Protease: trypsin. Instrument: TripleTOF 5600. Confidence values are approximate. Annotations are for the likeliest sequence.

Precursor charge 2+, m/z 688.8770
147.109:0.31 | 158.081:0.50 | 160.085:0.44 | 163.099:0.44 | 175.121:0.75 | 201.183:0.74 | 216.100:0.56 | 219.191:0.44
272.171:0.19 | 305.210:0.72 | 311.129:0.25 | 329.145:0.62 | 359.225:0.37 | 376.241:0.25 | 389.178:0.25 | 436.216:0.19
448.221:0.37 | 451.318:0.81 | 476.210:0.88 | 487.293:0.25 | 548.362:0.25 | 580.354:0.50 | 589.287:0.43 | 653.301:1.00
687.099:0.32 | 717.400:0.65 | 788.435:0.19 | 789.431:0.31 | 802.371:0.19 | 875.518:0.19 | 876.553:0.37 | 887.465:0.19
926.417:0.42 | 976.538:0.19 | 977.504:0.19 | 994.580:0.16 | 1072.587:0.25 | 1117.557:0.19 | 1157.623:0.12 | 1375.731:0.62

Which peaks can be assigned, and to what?
tag ion = 305.210, b3-H2O = 311.129, b3 = 329.145, y1 = 451.318, b4 = 476.210, y2 = 580.354, b5 = 589.287, y3 = 717.400, y4 = 788.435, b8 = 926.417

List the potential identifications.
(+42.01)-ATNFLAHEK(+304.21)
ID confidence: almost certain, 99%

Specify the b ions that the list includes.
b3, b4, b5 and b8.

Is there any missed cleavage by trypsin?
No.

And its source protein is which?
Elongation factor 1-delta (EEF1D, P29692), residues 2 to 10.

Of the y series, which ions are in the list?
y1, y2, y3 and y4.